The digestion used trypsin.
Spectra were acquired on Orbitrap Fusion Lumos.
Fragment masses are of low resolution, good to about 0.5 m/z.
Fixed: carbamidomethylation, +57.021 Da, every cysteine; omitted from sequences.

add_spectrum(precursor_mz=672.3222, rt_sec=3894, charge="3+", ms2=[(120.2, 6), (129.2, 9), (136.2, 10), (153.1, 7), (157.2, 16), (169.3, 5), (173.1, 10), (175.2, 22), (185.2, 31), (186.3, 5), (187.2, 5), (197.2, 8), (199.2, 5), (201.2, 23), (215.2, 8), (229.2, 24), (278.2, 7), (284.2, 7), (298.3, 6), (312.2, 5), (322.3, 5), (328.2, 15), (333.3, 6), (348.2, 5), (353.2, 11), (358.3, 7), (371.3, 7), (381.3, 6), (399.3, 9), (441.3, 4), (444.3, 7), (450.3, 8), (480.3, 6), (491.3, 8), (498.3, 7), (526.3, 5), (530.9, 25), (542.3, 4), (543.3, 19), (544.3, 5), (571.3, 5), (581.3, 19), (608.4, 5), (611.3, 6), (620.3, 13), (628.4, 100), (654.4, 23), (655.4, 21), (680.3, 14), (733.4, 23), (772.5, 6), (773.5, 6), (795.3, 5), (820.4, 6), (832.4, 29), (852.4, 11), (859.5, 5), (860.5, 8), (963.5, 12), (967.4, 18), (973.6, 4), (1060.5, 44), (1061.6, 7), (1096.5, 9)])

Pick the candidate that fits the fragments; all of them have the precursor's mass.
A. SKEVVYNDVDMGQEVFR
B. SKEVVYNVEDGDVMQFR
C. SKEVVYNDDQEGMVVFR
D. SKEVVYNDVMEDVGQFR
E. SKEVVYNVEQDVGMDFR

Chosen: B (SKEVVYNVEDGDVMQFR). Looking at matched b and y ions, we get 10 for A, 15 for B, 9 for C, 10 for D and 11 for E.

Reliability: 99%
Ions assigned: y1 at 175.2 | b5 at 543.3 | y4 at 581.3 | y8 at 967.4 | y1-H2O at 157.2 | b3-NH3 at 328.2 | y5 at 680.3 | y7 at 852.4 | imm(Y) at 136.2 | b3^2 at 173.1 | y9 at 1096.5 | y3 at 450.3 | b4 at 444.3 | imm(F) at 120.2 | b7 at 820.4 | b5+i at 544.3 | y6 at 795.3 | y2 at 322.3 | b5-NH3 at 526.3